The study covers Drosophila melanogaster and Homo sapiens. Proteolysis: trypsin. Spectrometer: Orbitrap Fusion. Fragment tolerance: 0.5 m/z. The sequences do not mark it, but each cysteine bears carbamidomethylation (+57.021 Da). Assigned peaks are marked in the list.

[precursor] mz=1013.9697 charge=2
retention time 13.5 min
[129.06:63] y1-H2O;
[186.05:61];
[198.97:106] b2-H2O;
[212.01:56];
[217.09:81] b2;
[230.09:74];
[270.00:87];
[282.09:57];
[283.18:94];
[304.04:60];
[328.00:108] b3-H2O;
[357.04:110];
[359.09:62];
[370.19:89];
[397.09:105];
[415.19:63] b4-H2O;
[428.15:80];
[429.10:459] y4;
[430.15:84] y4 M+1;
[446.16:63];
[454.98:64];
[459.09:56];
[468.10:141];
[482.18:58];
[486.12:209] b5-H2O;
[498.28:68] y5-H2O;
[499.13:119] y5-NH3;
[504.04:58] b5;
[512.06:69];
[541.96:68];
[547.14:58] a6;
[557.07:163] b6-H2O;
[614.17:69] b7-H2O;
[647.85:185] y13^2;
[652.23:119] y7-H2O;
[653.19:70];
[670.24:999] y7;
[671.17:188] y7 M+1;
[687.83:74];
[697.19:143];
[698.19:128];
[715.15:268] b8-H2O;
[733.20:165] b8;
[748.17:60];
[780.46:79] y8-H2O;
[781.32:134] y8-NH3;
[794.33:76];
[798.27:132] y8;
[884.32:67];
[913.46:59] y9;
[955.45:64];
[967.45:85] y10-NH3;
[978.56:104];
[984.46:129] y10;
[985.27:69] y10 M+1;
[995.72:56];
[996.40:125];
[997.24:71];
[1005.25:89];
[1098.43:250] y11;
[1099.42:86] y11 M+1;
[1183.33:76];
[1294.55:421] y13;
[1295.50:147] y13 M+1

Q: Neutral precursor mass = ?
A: 2025.925 Da; that is (m/z − 1.00728) times 2.

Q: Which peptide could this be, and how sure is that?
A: ESESAAGTPVNADQPGSPNAK
Probability correct: 99%
Runners-up: -